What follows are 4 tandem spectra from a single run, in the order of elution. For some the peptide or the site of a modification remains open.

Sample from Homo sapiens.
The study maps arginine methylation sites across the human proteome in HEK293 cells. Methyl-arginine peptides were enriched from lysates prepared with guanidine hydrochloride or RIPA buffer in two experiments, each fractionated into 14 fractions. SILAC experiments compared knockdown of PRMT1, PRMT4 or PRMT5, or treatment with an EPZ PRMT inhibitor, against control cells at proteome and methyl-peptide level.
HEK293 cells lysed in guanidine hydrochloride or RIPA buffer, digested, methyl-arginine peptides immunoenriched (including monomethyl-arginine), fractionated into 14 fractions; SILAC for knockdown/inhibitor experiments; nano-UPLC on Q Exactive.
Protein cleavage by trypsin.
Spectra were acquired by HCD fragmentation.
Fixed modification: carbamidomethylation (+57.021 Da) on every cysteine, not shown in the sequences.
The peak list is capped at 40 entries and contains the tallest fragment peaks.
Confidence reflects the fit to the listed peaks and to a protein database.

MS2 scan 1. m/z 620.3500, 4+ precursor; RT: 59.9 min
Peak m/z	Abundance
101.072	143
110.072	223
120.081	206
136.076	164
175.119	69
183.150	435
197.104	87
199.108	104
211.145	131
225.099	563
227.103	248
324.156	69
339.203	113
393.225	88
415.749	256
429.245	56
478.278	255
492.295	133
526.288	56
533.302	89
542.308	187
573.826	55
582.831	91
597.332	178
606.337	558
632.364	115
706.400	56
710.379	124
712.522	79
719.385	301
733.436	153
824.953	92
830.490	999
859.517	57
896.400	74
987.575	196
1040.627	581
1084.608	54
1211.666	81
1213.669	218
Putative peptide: HSPAPRPLVQQPEPLPIQVAFR picked at isotope +1 - 0.90
Ion assignments: 830.49: y7, 1040.63: y9, 225.10: b2, 606.34: b11++, 183.15: int(PL-CO), 719.39: b13++, 415.75: y7++, 478.28: b9++, 227.10: int(PE), 110.07: H immonium, 120.08: F immonium, 542.31: b10++, 597.33: b11-H2O++, 733.44: y6, 101.07: Q immonium, 492.30: y4, 211.15: int(PL), 710.38: b13-H2O++, 339.20: int(PIQ), 199.11: int(PE-CO), 533.30: b10-H2O++, 393.23: y3, 197.10: a2, 1211.67: b11, 175.12: y1, 324.16: int(PEP)

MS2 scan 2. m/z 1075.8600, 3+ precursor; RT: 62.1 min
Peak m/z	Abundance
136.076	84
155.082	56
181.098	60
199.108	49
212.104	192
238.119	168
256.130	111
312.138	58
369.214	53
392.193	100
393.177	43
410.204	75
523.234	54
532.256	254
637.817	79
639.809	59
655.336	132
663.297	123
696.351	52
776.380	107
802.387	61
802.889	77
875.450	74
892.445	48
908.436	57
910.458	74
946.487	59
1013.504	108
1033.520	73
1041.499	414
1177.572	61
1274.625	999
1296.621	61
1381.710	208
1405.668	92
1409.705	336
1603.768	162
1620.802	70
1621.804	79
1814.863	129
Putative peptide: QRQPMPASM(ox)PGTLPNPTMPGSSAVLMPMER - 0.50; QRQPM(ox)PASMPGTLPNPTMPGSSAVLMPMER - 0.40
Ion assignments, taking the likeliest candidate: 1274.63: y12, 532.26: y4, 212.10: int(PN), 238.12: int(PAS-H2O), 1603.77: y15, 1814.86: y17, 663.30: y5, 256.13: int(PAS), 776.38: y6, 1405.67: y13, 637.82: y12++, 802.89: b15-H2O++, 410.20: int(PNPT), 875.45: y7, 1033.52: y9, 802.39: y15++, 1177.57: y11, 181.10: int(PT-H2O), 946.49: y8, 155.08: int(PG), 369.21: int(PGTL), 199.11: int(PT)

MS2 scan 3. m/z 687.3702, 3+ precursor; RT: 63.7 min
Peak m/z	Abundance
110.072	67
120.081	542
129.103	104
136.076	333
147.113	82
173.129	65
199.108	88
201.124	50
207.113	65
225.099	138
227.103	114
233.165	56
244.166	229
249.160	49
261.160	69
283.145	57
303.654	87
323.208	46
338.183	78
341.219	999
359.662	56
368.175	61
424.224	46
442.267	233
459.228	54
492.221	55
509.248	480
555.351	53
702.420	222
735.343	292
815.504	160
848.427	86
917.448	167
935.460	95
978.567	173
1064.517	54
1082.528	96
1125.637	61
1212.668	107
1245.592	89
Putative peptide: SHLGNPELSFYLFITPPK - 0.99
Ion assignments: 341.22: y3, 120.08: F immonium, 509.25: b5, 136.08: Y immonium, 735.34: b7, 442.27: y4, 244.17: y2, 702.42: y6, 978.57: y8, 917.45: b9-H2O, 815.50: y7, 225.10: b2, 227.10: int(PE), 1212.67: y10, 129.10: y1-H2O, 1082.53: b10, 935.46: b9, 1245.59: b11, 199.11: int(TP), 303.65: b6++, 848.43: b8, 147.11: y1, 338.18: b3, 261.16: int(LF), 110.07: H immonium, 173.13: int(LS-CO), 368.18: b7++, 1125.64: y9, 233.17: int(LF-CO), 359.66: b7-NH3++, 492.22: b5-NH3, 1064.52: b10-H2O, 459.23: b9-H2O++, 555.35: y5, 201.12: int(LS), 323.21: y3-H2O, 424.22: int(FYL)

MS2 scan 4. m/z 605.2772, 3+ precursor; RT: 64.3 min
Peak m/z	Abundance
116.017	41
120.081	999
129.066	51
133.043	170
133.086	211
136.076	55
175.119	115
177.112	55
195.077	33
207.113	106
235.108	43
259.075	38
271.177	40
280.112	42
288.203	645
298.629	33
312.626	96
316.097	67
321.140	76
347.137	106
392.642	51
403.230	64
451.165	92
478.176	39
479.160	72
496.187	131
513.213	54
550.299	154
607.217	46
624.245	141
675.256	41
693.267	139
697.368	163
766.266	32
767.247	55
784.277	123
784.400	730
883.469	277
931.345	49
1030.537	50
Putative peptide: QM(ox)GYQCFVSFFDLR - 0.99
Ion assignments: 120.08: F immonium, 784.40: y6, 288.20: y2, 883.47: y7, 133.04: C(cam) immonium, 697.37: y5, 550.30: y4, 624.25: b5, 496.19: b4, 784.28: b6, 175.12: y1, 207.11: int(SF-CO), 479.16: b4-NH3, 316.10: b3-NH3, 403.23: y3, 136.08: Y immonium, 767.25: b6-NH3, 1030.54: y8, 931.35: b7, 607.22: b5-NH3, 235.11: int(SF), 271.18: y2-NH3, 478.18: b4-H2O, 259.08: b2-NH3, 766.27: b6-H2O